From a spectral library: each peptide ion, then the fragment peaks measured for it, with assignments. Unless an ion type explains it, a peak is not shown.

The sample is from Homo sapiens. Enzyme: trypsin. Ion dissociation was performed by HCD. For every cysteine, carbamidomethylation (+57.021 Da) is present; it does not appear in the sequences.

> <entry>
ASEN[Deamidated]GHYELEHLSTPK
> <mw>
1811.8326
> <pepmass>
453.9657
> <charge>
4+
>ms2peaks
129.102; 185 y1-H2O
130.087; 48 y1-NH3
131.081; 97 a2
136.076; 80 imm. Y
147.113; 103 y1
159.077; 97 b2
226.154; 56 y2-H2O
244.165; 222 y2
270.107; 15 b3-H2O
310.116; 42 internal-N[Deamidated]GH
341.696; 74 y6 2+
345.212; 23 y3
414.233; 19 y4-H2O
432.243; 66 y4
451.894; 18 y11 3+
470.904; 54 y12 3+
509.246; 101 y13 3+
518.271; 25 y9-H2O 2+
535.235; 141 internal-YELE
545.331; 83 y5
581.271; 28 y15 3+
608.814; 52 y10 2+
682.301; 1000 b12-H2O 2+
705.854; 47 y12 2+
754.359; 26 y13-H2O 2+
763.370; 103 y13 2+
811.425; 20 y7
924.520; 19 y8
1053.542; 21 y9
Posterior probability: 99%